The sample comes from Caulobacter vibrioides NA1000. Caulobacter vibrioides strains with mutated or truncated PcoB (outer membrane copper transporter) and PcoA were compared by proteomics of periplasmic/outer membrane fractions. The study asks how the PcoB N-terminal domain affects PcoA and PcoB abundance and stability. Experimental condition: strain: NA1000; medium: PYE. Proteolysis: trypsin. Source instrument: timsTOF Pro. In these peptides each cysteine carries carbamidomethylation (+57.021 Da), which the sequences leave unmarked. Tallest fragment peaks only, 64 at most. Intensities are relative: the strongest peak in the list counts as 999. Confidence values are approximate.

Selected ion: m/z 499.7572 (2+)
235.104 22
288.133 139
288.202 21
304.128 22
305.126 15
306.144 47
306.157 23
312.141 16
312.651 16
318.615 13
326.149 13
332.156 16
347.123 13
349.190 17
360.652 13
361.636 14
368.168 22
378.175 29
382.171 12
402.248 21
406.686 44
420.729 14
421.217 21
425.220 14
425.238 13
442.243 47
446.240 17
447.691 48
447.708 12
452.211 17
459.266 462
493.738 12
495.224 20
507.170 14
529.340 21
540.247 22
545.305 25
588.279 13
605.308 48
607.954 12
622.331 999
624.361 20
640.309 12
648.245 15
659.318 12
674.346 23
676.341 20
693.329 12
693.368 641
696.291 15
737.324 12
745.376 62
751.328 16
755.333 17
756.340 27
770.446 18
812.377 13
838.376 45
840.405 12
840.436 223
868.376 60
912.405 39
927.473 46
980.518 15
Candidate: ASFAYGLNR [0.99]
Formula: C45H67N13O13 | Precursor error: +1.7 ppm | Matched intensity: 72% | Bond coverage: 6 of 8 | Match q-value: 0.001 | From protein: Isocitrate dehydrogenase [NADP] (CCNA_02607, A0A0H3C9I5) | Taxon: Caulobacter vibrioides | Measured neutral mass: 997.500 Da
Assigned peaks:
mz,ion
622.331,y5
693.368,y6
459.266,y4
840.436,y7
288.133,b3-H2O
605.308,y5-NH3
306.144,b3
442.243,y4-NH3
927.473,y8
540.247,b5
402.248,y3
676.341,y6-NH3
420.729,y7++